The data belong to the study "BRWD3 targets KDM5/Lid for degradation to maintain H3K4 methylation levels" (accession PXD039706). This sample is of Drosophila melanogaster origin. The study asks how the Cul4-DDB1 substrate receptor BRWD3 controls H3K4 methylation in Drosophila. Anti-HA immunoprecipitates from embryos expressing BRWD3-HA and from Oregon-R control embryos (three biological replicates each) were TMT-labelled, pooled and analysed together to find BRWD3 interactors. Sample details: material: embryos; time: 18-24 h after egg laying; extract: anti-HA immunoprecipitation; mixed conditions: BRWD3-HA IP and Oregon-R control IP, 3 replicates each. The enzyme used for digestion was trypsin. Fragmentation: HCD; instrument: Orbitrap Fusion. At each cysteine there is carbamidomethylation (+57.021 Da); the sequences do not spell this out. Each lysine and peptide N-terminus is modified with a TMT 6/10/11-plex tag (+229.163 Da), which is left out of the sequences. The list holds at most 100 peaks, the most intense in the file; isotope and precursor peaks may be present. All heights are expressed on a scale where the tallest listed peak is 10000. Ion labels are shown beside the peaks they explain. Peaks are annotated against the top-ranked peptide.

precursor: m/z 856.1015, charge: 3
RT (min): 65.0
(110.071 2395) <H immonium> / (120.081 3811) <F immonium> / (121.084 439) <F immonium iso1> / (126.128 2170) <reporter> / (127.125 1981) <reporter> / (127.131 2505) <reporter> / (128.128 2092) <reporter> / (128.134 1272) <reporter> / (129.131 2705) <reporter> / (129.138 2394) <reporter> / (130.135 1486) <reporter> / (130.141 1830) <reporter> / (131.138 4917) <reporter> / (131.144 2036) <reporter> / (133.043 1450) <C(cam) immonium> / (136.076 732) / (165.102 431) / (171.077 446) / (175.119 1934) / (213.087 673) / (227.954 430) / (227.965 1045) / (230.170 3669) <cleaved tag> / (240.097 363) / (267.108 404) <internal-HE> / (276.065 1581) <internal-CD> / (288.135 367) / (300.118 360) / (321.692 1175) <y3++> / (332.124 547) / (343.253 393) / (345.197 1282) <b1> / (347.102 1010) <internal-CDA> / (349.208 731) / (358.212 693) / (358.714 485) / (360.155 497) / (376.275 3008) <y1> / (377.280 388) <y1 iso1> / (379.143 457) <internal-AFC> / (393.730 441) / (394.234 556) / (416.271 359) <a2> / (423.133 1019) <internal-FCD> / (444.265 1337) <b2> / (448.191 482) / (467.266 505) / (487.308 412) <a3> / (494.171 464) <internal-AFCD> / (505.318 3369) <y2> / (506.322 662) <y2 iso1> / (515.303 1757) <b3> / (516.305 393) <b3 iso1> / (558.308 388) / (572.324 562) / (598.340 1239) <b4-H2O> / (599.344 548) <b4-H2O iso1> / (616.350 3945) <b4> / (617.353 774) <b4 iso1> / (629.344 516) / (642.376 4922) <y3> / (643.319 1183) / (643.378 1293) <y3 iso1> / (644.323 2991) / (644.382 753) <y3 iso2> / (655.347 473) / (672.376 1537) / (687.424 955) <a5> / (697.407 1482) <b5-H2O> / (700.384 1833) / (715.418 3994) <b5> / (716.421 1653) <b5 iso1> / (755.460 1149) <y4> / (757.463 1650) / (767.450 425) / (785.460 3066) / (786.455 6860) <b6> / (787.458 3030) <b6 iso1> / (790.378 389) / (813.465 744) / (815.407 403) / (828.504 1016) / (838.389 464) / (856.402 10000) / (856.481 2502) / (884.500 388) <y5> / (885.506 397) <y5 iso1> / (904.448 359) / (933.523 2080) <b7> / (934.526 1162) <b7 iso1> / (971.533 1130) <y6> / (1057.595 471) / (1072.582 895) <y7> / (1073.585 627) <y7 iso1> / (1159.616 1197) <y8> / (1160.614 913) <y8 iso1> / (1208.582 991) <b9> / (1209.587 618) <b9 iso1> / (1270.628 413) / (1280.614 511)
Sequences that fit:
1. DVATVAFCDAQSTSEIHEK - 0.99
Modifications: only the fixed ones
Explained intensity: 69%
Cleavages seen: 16 of 18
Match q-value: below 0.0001
Species: Drosophila melanogaster
Precursor neutral mass: 2565.283 Da
Order not fixed by the main ion series: C8-D9, A10-Q11